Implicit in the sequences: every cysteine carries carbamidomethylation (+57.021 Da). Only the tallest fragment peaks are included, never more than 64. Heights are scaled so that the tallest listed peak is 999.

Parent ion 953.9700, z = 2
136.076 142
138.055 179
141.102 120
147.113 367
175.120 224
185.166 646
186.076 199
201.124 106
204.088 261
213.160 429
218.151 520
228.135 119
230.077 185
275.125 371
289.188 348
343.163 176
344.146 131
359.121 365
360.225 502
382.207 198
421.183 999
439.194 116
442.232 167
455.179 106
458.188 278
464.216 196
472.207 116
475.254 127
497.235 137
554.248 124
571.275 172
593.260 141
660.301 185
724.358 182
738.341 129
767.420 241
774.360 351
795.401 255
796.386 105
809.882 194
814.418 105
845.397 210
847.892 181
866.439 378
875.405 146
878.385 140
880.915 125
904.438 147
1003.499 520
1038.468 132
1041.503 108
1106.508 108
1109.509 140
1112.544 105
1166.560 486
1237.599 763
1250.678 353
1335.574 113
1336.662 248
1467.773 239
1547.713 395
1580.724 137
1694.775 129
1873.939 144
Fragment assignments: 147.113 = y1, 218.151 = y2, 289.188 = y3, 360.225 = y4, 497.235 = y5, 724.358 = y7, 795.401 = y8, 866.439 = y9, 1003.499 = y10, 1166.560 = y11, 1237.599 = y12, 1336.662 = y13, 1580.724 = y15, 1694.775 = y16, 847.892 = y16++, 213.160 = b2, 442.232 = b4, 571.275 = b5, 904.438 = b8, 1041.503 = b9, 1112.544 = b10, 1547.713 = b14, 774.360 = b14++, 809.882 = b15++, 845.397 = b16++, 880.915 = b17++, 201.124 = y2-NH3, 554.248 = b5-NH3, 185.166 = a2, 228.135 = int. LN, 230.077 = int. ND, 343.163 = int. LND, 344.146 = int. DEV, 359.121 = int. NDE, 458.188 = int. NDEV, 472.207 = int. LNDE, 136.076 = Y immonium
Assignment: VLNDEVAYHAANIDAAAK plus a sodium ion in place of a proton (+21.982 Da), site not determined
P(correct): 0.90
Alternatives: n/a
Protein: Small soluble cyt c (naxL, Q1Q7P4)
Position in protein: 85-102
Protein's organism: Kuenenia stuttgartiensis
Precursor neutral mass: 1905.925 Da

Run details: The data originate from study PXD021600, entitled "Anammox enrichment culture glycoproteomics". The study covers Candidatus Kuenenia stuttgartensis and Candidatus Brocadia sapporoensis. Proteolysis was carried out with trypsin. Mass spectrometer Q Exactive, fragmentation HCD.